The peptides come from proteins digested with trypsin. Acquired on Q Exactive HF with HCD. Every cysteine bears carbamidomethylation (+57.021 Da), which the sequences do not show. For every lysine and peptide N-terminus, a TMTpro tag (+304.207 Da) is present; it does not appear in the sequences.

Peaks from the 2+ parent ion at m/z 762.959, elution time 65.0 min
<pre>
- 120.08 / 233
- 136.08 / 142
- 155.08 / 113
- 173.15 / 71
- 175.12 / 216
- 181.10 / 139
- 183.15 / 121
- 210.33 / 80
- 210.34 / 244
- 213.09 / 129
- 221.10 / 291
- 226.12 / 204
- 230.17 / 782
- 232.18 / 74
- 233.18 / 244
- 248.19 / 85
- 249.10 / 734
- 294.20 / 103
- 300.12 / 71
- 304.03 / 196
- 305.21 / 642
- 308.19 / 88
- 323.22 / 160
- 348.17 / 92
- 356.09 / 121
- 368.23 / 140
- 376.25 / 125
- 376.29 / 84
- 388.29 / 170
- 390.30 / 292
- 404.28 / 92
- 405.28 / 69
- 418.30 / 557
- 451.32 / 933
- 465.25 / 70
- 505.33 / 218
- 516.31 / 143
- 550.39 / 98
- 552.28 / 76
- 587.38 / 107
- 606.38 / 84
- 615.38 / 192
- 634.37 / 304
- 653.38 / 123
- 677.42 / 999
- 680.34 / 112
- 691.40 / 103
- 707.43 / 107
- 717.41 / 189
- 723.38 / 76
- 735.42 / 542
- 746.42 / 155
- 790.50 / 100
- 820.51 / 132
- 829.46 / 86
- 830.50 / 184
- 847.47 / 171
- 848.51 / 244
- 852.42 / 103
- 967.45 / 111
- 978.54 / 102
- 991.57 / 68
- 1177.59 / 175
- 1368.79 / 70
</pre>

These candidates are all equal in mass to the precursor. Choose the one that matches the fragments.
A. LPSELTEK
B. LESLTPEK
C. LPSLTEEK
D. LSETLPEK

LSETLPEK (D). b and y ions that find a matching peak: 2 for A, 5 for B, 2 for C and 8 for D.

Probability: 99%
Marked peaks:
305.21 → whole tag
390.30 → a1
418.30 → b1
451.32 → y1
505.33 → b2
606.38 → a3
634.37 → b3
677.42 → y3
707.43 → a4
717.41 → b4-H2O
735.42 → b4
790.50 → y4
820.51 → a5
830.50 → b5-H2O
848.51 → b5